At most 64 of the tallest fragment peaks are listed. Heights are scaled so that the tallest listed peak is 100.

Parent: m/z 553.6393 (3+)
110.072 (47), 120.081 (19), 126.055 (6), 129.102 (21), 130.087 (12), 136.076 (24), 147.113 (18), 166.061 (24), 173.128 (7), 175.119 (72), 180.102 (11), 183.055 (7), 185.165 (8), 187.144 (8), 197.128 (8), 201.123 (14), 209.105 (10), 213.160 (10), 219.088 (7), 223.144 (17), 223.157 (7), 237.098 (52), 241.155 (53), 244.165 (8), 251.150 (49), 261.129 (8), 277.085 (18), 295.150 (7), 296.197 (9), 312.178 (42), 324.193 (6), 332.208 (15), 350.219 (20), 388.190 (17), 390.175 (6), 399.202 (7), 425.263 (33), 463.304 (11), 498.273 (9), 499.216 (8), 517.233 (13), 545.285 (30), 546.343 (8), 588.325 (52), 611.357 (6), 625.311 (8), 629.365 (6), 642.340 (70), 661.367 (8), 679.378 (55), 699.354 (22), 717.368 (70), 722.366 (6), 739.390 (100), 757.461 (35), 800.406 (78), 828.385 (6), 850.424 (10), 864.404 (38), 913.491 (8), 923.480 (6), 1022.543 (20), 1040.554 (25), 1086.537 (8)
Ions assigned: 175.119: y1 +R, 545.285: y4 +PIC[+57.0215], 642.340: y5 +P, 739.390: y6 +P, 251.150: b2 +HL, 350.219: b3 +V, 463.304: b4 +L, 679.378: b6 +TD, 625.311: y5-NH3, 722.366: y6-NH3, 850.424: y7-NH3, 332.208: b3-H2O, 546.343: b5-H2O, 661.367: b6-H2O, 223.157: a2, 110.072: Imm-H
Possible sequences:
#1 HLVLTDIQPPPIC[+57.0215]R, probability 55%
#2 HLVLTDIQPPPLC[+57.0215]R, probability 45%
Leucine and isoleucine cannot be told apart here.
Observed mass: 1657.896 Da

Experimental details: The study covers Spodoptera frugiperda and Trichoplusia ni. Conditions of this sample: strain: Sf21; material: cells; extract: tryptic peptides, high pH reversed-phase prefractionated; method: MaxQuant Andromeda peak list, HCD FTMS. Proteins were digested with trypsin. The peak lists were processed by MaxQuant, which moves fragments of known charge to their 1+ m/z.